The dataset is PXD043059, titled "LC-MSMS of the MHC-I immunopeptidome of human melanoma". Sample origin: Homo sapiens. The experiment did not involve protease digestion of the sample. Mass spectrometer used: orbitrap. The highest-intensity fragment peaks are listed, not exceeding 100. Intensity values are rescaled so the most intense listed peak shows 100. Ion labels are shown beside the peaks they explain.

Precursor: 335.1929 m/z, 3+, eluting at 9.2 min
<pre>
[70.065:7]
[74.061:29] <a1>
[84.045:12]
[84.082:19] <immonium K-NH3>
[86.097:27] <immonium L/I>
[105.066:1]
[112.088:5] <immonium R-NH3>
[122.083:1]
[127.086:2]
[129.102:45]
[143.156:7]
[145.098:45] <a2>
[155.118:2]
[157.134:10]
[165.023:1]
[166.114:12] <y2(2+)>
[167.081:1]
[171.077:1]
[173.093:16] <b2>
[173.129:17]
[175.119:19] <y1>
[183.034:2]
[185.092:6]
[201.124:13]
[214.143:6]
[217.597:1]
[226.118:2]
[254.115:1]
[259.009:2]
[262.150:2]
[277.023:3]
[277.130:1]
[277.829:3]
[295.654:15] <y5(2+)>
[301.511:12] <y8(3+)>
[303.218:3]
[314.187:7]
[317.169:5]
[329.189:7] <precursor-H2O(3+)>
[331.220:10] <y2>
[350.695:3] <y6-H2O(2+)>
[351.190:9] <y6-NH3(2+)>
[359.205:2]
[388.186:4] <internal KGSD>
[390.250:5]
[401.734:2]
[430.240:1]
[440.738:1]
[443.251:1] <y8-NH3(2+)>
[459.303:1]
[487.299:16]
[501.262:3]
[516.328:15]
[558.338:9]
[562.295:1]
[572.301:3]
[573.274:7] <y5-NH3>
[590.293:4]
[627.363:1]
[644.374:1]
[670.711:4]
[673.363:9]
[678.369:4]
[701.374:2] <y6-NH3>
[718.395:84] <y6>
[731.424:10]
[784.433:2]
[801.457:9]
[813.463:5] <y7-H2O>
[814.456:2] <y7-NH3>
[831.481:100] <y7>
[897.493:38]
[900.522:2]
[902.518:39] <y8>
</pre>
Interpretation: TAIKGSDRR (99%)
Monoisotopic mass: 1002.5570 Da
Explained intensity: 61%
Cleavages seen: 6 of 8
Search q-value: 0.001
From protein: Eukaryotic translation initiation factor 2D (EIF2D, P41214)
Probably co-isolated: TVKDAPSRK, 3+, precursor 334.53. Ions: b2 201.124, y3 390.250, y4 487.299, y5 558.338, y6 673.363, y7 801.457, y8 900.522